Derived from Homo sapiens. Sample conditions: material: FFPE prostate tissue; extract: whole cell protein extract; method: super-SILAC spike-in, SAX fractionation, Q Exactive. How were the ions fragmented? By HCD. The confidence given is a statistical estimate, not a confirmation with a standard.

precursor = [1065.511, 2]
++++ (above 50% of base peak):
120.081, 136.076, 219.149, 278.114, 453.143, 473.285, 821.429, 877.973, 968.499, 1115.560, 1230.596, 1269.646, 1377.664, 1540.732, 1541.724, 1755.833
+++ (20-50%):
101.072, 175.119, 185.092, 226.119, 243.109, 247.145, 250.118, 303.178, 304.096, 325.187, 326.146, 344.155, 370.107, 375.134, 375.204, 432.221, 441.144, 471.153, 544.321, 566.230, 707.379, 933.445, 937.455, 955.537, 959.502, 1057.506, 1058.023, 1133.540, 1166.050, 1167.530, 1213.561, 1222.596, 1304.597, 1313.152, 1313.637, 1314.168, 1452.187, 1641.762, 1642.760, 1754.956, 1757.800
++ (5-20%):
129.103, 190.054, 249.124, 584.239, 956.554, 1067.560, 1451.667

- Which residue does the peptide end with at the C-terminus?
  Arginine (R).

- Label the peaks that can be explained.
  175.12 is y1 | 303.18 is y2 | 473.29 is y4 | 544.32 is y5 | 707.38 is y6 | 821.43 is y7 | 968.50 is y8 | 1115.56 is y9 | 1230.60 is y10 | 1377.66 is y11 | 1540.73 is y12 | 1641.76 is y13 | 1755.83 is y14 | 247.15 is b2 | 375.20 is b3 | 1213.56 is y10-NH3 | 933.45 is y15-H2O++ | 219.15 is a2 | 243.11 is int. QN | 250.12 is int. NY-CO | 278.11 is int. NY | 326.15 is int. QNT-H2O | 344.16 is int. QNT | 101.07 is imm(Q) | 120.08 is imm(F) | 136.08 is imm(Y) | 1541.72 is y12 iso1 | 1642.76 is y13 iso1

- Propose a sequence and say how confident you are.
  1. FVQNTYFDFFNYAGLQR, probability 99%